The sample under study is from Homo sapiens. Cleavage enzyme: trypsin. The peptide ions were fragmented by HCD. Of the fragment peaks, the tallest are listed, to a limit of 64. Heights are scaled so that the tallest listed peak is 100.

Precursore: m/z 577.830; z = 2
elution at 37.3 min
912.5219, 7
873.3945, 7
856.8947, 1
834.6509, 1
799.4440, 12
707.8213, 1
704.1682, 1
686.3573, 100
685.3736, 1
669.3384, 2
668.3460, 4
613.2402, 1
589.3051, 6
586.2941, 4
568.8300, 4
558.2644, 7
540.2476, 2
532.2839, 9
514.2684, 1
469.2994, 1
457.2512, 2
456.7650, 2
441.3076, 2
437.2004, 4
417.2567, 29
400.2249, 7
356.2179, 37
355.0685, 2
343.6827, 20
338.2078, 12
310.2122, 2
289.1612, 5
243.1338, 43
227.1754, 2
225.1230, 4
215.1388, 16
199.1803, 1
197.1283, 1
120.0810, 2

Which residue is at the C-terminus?
Lysine, i.e. K.

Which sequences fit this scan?
ELLLPGN[+0.9840]NRK [confident]

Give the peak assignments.
mz,ion
417.2567,y3
532.2839,y4
589.3051,y5
686.3573,y6
343.6827,y6^2+
799.4440,y7
400.2249,y7^2+
912.5219,y8
456.7650,y8^2+
243.1338,b2
356.2179,b3
469.2994,b4
225.1230,b2-H2O
338.2078,b3-H2O
215.1388,a2
441.3076,a4
568.8300,precursor-H2O^2+
199.1803,int(LL-CO)
227.1754,int(LL)